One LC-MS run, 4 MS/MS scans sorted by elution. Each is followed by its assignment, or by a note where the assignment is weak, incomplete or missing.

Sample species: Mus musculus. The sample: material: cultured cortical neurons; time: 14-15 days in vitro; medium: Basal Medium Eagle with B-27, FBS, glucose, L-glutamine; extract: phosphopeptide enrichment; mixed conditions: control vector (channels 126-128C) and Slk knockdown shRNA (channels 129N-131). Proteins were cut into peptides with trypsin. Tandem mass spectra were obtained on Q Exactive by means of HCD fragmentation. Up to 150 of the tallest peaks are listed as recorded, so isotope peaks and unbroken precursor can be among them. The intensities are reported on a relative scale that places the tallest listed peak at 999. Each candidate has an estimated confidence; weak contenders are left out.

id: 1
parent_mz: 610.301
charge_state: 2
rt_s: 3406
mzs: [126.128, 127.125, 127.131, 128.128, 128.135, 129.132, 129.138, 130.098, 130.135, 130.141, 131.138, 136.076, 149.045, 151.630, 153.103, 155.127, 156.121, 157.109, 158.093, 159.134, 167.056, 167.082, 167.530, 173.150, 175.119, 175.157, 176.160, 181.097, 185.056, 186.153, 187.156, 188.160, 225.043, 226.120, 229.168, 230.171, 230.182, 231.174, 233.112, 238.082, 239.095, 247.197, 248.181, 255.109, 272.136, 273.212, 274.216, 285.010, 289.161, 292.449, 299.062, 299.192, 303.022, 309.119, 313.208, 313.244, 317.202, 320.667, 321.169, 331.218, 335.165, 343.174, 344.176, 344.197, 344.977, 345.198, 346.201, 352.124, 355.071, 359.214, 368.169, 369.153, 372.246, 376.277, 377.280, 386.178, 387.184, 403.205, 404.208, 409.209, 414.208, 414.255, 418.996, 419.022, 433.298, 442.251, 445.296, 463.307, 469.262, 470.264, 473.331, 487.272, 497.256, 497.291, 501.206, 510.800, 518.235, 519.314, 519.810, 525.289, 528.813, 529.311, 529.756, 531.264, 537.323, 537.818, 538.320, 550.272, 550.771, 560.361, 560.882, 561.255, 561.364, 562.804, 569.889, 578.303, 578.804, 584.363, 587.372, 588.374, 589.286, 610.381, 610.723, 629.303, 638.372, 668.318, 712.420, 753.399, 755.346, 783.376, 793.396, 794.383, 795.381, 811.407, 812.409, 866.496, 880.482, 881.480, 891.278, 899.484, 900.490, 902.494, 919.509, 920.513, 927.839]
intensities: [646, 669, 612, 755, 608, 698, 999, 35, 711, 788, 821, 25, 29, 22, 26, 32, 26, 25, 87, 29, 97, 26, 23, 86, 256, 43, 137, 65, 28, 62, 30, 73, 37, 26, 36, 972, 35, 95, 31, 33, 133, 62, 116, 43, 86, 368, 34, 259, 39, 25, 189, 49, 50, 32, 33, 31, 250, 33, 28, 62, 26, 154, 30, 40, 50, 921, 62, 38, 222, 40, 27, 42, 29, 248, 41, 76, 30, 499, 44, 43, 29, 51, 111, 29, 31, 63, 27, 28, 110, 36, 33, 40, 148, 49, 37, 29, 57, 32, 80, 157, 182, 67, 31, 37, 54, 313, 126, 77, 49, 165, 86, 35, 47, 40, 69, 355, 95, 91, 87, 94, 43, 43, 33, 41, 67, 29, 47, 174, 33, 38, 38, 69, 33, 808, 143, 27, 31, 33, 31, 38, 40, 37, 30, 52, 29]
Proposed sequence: [TMT6plex]-DPM[Oxidation]IDNNR (confidence 95%)
Monoisotopic mass: 1218.5866 Da
Matched intensity: 65%
Bond coverage: 7 of 7
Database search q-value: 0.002
Source protein: Protein arginine N-methyltransferase 5 (Prmt5, Q8CIG8)
Measured neutral mass: 1218.587 Da
Peak labels:
tag reporter	126.13
tag reporter	127.13
tag reporter	127.13
tag reporter	128.13
tag reporter	128.14
tag reporter	129.13
tag reporter	129.14
tag reporter	130.14
tag reporter	130.14
tag reporter	131.14
y_1-H2O	157.11
y_1-NH3	158.09
y_1	175.12
intact tag	230.17
intact tag M+1	231.17
y_2-NH3	272.14
y_2	289.16
a_1	317.20
b_1	345.20
b_1 M+1	346.20
y_3-NH3	386.18
y_3-NH3 M+1	387.18
y_3	403.21
y_3 M+1	404.21
a_2	414.26
b_2	442.25
y_4-NH3	501.21
y_4	518.24
b_3-CH4SO	525.29
parent-CH4SO++	578.30
parent-CH4SO++ M+1	578.80
b_3	589.29
b_4-CH4SO	638.37
b_5-CH4SO	753.40
y_7-CH4SO	811.41
y_7-CH4SO M+1	812.41

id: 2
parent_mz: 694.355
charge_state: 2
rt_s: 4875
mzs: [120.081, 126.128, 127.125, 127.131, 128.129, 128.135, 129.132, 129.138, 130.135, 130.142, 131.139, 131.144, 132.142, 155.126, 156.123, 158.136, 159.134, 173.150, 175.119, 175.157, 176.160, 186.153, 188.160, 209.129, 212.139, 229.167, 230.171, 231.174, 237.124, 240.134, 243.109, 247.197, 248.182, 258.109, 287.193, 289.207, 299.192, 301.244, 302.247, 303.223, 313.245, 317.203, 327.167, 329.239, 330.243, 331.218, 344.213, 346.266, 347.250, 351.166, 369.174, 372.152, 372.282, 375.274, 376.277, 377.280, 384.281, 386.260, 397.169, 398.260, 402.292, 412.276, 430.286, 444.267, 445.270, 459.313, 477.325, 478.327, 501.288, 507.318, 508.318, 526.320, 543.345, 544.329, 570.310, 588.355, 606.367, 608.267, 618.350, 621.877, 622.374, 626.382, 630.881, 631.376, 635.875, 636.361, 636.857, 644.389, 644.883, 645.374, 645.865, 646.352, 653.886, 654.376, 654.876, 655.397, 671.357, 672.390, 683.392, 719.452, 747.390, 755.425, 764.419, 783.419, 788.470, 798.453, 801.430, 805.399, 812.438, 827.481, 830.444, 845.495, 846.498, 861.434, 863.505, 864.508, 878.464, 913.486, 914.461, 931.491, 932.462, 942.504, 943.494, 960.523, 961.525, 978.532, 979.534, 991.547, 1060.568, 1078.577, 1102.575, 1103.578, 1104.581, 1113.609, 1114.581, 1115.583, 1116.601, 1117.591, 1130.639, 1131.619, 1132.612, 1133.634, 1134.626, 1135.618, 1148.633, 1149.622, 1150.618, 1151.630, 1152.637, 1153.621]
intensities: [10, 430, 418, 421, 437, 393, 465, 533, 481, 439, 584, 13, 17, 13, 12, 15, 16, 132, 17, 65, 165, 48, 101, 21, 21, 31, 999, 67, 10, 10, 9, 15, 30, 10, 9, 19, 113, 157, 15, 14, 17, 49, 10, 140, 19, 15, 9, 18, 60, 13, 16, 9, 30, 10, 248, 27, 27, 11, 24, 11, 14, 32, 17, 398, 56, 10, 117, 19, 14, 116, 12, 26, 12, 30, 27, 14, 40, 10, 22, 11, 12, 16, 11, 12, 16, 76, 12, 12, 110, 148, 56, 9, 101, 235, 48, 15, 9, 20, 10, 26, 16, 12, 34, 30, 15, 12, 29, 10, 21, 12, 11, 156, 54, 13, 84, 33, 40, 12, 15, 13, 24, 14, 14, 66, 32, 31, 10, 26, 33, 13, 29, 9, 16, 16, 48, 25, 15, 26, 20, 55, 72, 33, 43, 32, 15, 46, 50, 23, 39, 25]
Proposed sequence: [TMT6plex]-S[Phospho]LNQEMK[TMT6plex] (confidence 95%)
Monoisotopic mass: 1386.6984 Da
Matched intensity: 62%
Bond coverage: 6 of 6
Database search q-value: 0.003
Source protein: FERM domain-containing protein 3 (Frmd3, Q8BHD4)
Measured neutral mass: 1386.695 Da
Peak labels:
tag reporter	126.13
tag reporter	127.13
tag reporter	127.13
tag reporter	128.13
tag reporter	128.14
tag reporter	129.13
tag reporter	129.14
tag reporter	130.14
tag reporter	130.14
tag reporter	131.14
tag reporter	131.14
tag reporter M+1	132.14
intact tag	230.17
intact tag M+1	231.17
a_1	369.17
y_1	376.28
y_1 M+1	377.28
b_1	397.17
b_2-H3PO4	412.28
y_2	507.32
y_2 M+1	508.32
b_3-H3PO4	526.32
y_3-H2O	618.35
y_3	636.36
parent-H3PO4++	645.37
b_4-H3PO4	654.38
y_4-NH3	747.39
y_4	764.42
b_5-H3PO4	783.42
y_5-NH3	861.43
y_5	878.46
b_6-H3PO4	914.46
y_6	991.55

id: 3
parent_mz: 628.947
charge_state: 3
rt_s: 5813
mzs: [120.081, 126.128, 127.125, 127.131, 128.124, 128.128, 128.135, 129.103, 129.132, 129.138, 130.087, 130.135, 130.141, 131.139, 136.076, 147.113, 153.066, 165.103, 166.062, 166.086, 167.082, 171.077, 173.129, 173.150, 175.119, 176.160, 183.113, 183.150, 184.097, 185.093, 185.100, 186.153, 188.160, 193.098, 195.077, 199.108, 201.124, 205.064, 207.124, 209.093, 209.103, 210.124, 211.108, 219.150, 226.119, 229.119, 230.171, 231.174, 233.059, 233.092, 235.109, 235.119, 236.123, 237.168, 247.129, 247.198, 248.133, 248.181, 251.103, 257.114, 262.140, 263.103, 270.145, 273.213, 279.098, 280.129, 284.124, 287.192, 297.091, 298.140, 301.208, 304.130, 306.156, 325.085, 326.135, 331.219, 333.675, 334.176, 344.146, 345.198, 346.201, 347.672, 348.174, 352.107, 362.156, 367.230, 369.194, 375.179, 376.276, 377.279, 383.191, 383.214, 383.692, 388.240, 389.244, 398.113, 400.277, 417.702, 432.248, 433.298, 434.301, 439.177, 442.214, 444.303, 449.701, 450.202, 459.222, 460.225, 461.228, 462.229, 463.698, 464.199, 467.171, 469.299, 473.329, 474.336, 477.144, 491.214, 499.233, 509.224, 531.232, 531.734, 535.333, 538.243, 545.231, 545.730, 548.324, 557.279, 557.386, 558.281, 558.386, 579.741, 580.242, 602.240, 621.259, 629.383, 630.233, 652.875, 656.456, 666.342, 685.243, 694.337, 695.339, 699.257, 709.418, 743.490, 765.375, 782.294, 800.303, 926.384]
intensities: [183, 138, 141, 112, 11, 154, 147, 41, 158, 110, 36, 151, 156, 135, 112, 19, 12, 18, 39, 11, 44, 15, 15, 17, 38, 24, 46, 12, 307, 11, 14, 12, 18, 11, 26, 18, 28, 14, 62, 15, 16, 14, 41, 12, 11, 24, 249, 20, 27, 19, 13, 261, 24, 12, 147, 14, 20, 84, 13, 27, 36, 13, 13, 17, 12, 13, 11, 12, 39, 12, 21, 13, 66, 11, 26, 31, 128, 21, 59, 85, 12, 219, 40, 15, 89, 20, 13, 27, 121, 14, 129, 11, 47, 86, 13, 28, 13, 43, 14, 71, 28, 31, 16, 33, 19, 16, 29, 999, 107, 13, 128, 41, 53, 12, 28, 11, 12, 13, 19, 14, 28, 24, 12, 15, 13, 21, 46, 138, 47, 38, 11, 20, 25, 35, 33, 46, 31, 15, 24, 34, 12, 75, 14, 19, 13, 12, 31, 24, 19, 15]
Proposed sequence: none found
Measured neutral mass: 1883.819 Da

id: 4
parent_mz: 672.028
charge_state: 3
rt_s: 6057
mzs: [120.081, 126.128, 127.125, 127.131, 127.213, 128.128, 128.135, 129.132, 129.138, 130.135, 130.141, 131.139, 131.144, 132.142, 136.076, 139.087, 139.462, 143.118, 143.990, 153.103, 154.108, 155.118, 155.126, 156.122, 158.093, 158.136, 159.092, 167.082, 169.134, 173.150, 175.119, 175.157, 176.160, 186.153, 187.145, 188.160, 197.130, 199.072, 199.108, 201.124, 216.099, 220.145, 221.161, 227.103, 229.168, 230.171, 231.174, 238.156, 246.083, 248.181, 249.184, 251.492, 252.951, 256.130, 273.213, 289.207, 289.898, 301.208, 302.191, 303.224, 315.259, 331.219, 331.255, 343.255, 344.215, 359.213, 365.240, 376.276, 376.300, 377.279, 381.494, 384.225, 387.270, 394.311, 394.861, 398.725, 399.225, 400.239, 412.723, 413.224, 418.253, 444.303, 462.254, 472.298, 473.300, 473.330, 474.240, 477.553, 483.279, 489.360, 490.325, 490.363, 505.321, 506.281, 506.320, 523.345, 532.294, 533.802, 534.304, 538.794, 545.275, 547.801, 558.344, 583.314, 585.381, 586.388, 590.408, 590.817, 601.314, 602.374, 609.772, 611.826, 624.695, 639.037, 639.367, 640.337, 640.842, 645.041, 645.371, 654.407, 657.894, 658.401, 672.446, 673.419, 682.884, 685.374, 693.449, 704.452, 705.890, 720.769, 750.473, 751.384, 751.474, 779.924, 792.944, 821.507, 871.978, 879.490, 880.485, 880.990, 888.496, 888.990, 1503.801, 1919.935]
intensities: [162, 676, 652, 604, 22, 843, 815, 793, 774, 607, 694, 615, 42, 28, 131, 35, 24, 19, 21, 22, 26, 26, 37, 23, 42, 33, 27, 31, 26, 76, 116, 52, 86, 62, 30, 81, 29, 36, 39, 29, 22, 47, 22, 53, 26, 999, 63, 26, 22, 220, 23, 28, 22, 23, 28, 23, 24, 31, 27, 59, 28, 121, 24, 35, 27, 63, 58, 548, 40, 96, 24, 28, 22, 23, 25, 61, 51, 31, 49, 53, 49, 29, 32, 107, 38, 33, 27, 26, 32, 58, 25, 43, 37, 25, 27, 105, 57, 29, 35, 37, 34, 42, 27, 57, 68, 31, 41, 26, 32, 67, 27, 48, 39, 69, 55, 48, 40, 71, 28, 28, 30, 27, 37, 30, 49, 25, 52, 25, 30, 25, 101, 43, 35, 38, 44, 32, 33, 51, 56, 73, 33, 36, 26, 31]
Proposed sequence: unassigned
Measured neutral mass: 2013.062 Da